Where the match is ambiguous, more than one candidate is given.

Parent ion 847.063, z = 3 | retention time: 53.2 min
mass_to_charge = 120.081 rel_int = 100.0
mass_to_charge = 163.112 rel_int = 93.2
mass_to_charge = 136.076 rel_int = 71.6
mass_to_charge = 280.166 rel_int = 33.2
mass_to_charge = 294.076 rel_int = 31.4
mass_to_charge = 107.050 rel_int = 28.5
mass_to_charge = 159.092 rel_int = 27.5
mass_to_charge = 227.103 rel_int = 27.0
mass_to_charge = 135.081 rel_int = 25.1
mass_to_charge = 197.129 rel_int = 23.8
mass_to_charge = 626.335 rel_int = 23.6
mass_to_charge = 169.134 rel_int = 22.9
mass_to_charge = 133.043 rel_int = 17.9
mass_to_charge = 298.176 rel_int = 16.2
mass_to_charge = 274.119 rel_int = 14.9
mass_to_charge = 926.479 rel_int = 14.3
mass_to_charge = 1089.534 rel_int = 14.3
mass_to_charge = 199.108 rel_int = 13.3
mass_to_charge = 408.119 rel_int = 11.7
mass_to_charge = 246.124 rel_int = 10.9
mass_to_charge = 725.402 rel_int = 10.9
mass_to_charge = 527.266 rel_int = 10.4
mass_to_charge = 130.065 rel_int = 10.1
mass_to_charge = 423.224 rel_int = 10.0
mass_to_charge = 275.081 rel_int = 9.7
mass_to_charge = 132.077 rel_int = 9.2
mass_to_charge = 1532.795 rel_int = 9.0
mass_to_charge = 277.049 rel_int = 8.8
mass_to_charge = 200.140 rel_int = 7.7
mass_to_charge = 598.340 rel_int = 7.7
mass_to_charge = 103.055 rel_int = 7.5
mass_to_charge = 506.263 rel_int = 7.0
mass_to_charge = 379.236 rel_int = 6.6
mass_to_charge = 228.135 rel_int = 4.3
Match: VPVGC(+57.02)LVSNYFPEPVTVSWNC(+57.02)D - 0.90
Formula: C114H167N27O35S2 | Monoisotopic mass: 2538.1559 Da | Share of listed intensity explained: 71% | Bond coverage: 7 of 21 | Species: Equus caballus | Neutral mass: 2538.167 Da | Cleavage: one end was not made by the enzyme | Order not fixed by the main ion series: V1-P2, V3-L6, S8-N9, F11-W19, C21-D22
Peak labels:
- imm. F, 120.081
- imm. Y, 136.076
- internal PVT-H2O, 280.166
- y(2)+, 294.076
- imm. W, 159.092
- internal PE, 227.103
- b(2)+, 197.129
- b(6)+, 626.335
- a(2)+, 169.134
- imm. C(cam), 133.043
- internal PVT, 298.176
- internal SW, 274.119
- b(9)+, 926.479
- b(10)+, 1089.534
- internal PE-CO, 199.108
- y(3)+, 408.119
- internal SW-CO, 246.124
- b(7)+, 725.402
- internal PVGC(+57.02)L, 527.266
- internal PEPV, 423.224
- internal NC(+57.02), 275.081
- a(6)+, 598.340

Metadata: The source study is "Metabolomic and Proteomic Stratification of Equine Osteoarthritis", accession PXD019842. The specimen is from Equus caballus. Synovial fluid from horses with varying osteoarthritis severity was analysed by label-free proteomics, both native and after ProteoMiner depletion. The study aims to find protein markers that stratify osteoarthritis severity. Sample conditions: material: synovial fluid; extract: native (no depletion). The proteins underwent trypsin digestion. Data acquired on Q Exactive.